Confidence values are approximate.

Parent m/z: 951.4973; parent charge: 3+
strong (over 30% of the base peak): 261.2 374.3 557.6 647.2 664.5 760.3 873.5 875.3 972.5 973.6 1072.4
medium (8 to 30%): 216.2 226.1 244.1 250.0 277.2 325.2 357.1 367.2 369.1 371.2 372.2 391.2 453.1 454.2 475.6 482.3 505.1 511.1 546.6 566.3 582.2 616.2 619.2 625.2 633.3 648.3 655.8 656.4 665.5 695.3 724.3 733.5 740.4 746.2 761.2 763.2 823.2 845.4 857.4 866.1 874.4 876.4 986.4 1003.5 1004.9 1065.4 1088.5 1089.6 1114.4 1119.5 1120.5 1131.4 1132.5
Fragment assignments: 972.5 (b9), 973.6 (b9 isotope), 873.5 (b8), 664.5 (y11^2+), 760.3 (b7), 261.2 (y2), 647.2 (b6), 374.3 (y3), 875.3 (y7), 1003.5 (y8), 505.1 (y4), 1119.5 (b10), 746.2 (y6 or y12^2+), 633.3 (y5), 874.4 (b8 isotope), 763.2 (b13^2+), 566.3 (y9^2+), 1120.5 (b10 isotope), 761.2 (b7 isotope), 648.3 (b6 isotope), 857.4 (y7-H2O), 1114.4 (y9-NH3), 986.4 (y8-NH3), 1131.4 (y9), 876.4 (y7 isotope)
Call: [Gln->pyro-Glu]-QGLIDHILVFENYPVQQEIQMLNK
Conf.: near certain, 99%
Runners-up: -
Modifications: cyclisation to pyroglutamate on the N-terminus
Calculated monoisotopic mass: 2851.4579 Da
Error: +4.3 ppm
Matched intensity: 55%
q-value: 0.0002
Protein match: Plipastatin synthase subunit D (ppsD, P94459)
Residues: 343-366
Measured neutral mass: 2851.470 Da

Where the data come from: The material is from Bacillus subtilis subsp. subtilis NCIB 3610 = ATCC 6051 = DSM 10. Recorded for this sample: strain: NCIB 3610; material: pellicle biofilm cells; time: 28 h. Digestion of the proteins employed trypsin. The method of fragmentation was HCD. Fragments were measured at unit resolution, so match them within 0.5 m/z.